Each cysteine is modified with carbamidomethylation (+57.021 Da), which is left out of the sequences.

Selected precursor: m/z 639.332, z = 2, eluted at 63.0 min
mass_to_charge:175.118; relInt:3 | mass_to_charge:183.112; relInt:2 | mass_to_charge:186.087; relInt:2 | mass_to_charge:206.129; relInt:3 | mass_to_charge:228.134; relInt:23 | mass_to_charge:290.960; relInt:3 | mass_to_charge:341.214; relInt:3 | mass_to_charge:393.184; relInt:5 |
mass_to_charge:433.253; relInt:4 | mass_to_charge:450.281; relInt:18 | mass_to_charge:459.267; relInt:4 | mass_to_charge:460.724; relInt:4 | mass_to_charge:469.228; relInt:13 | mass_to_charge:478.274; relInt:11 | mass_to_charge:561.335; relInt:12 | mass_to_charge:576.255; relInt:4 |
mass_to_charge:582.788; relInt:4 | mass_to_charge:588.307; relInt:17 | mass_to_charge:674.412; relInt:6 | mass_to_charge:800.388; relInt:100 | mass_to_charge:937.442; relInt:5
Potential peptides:
  LNIHPDEAAAAR 99%
Mods: none
Theoretical neutral mass: 1276.6524 Da
Share of listed intensity explained: 81%
Bonds covered: 7 of 11
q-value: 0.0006
Residues the ladder does not order: P5-D6
Ions assigned: y1 (175.118), b2 (228.134), b3 (341.214), a4 (450.281), y5 (459.267), y9^2 (469.228), b4 (478.274), y11^2 (582.788), y6 (588.307), y8 (800.388), y9 (937.442)

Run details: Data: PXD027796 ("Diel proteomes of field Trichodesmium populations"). Experimental condition: organism: Trichodesmium; material: colonies of mixed morphology; setting: open ocean surface, subtropical Atlantic; extract: SDS protein extract, tryptic digest. The protease used was trypsin. The mass spectrometer used for acquisition was Q Exactive HF.